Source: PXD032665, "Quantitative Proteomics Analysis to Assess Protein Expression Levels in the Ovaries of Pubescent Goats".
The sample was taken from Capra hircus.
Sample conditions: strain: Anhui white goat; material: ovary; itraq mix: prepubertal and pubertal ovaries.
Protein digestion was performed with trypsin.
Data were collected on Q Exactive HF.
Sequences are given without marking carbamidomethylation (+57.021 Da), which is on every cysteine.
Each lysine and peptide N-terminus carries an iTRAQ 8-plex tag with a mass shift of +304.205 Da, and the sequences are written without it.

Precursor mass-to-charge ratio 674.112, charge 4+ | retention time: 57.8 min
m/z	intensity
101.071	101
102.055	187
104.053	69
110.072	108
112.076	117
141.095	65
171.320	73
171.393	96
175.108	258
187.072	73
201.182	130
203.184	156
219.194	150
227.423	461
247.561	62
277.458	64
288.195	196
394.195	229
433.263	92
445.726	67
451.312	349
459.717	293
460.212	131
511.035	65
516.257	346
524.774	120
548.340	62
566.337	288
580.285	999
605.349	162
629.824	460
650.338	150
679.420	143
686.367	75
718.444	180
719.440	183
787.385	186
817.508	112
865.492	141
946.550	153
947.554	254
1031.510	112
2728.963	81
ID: ETDHMLQVLQESLGELDK
Chance of being right: 99%
Modified residues: only the fixed ones
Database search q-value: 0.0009
Peak labels:
101.071	101	immonium Q
102.055	187	immonium E
104.053	69	immonium M
110.072	108	immonium H
112.076	117	n/a
141.095	65	n/a
171.320	73	n/a
171.393	96	n/a
175.108	258	n/a
187.072	73	internal-GE
201.182	130	n/a
203.184	156	n/a
219.194	150	n/a
227.423	461	n/a
247.561	62	n/a
277.458	64	n/a
288.195	196	n/a
394.195	229	b(4) 2+
433.263	92	n/a
445.726	67	n/a
451.312	349	y(1)
459.717	293	b(5) 2+
460.212	131	n/a
511.035	65	n/a
516.257	346	b(6) 2+
524.774	120	n/a
548.340	62	y(2)-H2O
566.337	288	y(2)
580.285	999	b(7) 2+
605.349	162	n/a
629.824	460	b(8) 2+
650.338	150	b(3)
679.420	143	y(3)
686.367	75	b(9) 2+
718.444	180	n/a
719.440	183	n/a
787.385	186	b(4)
817.508	112	n/a
865.492	141	y(5)
946.550	153	n/a
947.554	254	n/a
1031.510	112	b(6)
2728.963	81	n/a